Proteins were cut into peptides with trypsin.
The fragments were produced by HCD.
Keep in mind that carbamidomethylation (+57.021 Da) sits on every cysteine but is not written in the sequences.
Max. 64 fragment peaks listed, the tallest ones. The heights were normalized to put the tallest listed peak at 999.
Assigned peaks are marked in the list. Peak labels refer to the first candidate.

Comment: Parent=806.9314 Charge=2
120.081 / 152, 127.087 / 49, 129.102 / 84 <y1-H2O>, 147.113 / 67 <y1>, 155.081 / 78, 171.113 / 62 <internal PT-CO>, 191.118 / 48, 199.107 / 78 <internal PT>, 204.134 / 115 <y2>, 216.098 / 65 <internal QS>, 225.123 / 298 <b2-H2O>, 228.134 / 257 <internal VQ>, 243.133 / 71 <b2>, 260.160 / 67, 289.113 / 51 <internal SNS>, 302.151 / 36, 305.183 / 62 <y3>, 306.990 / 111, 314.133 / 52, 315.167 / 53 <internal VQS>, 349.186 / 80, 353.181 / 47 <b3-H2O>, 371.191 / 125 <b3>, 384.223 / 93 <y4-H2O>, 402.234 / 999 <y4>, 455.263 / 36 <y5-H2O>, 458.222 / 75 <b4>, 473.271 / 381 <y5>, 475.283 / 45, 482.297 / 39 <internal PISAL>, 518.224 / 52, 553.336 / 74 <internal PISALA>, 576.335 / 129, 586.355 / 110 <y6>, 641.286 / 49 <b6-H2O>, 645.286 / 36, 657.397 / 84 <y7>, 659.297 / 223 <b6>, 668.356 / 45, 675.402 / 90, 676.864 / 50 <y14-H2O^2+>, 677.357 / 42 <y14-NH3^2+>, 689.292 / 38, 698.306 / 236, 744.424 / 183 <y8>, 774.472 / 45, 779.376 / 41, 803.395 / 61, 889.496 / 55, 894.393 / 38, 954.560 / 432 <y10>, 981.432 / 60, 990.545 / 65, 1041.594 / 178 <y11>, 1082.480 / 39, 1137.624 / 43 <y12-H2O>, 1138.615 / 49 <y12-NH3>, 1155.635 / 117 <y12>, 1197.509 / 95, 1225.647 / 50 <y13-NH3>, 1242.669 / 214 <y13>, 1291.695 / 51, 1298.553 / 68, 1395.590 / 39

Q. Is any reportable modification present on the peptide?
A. Yes. To be listed: acetylation on the N-terminus.

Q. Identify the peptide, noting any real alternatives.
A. [Acetyl]-TVQSNSPISALAPTGK (prob. 0.99)